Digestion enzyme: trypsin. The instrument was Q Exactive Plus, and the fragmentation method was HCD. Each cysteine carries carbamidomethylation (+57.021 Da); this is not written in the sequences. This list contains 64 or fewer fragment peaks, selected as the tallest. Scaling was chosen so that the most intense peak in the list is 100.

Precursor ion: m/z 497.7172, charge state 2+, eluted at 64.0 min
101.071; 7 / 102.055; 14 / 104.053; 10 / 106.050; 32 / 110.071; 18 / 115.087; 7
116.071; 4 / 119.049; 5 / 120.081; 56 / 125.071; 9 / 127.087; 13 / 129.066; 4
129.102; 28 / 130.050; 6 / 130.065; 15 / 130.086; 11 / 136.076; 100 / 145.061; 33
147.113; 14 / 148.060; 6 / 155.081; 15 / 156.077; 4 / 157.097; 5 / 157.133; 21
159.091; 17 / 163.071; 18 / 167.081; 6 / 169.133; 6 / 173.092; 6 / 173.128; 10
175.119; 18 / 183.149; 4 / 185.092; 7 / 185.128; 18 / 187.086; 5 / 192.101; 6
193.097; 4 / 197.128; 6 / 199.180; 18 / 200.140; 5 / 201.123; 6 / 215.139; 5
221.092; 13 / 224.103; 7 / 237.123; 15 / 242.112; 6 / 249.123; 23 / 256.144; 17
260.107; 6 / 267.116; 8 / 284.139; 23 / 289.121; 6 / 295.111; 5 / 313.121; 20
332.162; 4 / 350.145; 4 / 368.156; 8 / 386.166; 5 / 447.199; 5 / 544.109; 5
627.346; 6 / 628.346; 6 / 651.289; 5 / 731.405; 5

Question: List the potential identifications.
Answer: GPSGSPWYGS
Confidence in the match: confident, 99%

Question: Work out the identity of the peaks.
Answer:
106.050  y1
127.087  a2
136.076  immonium Y
145.061  y2-H2O
155.081  b2
159.091  immonium W
163.071  y2
224.103  b3-H2O
242.112  b3
368.156  b5-H2O
386.166  b5
447.199  PWY internal
651.289  b7-H2O

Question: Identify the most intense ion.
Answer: The identity of the m/z 136.076 peak is immonium Y: the immonium ion of tyrosine.

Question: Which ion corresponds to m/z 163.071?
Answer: m/z 163.071 is y2: the last 2 residues (GS), charge 1+.

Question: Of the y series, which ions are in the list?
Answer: y1 and y2.

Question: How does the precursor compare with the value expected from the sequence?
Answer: The m/z calculates to 497.7169, so the error is +0.6 ppm.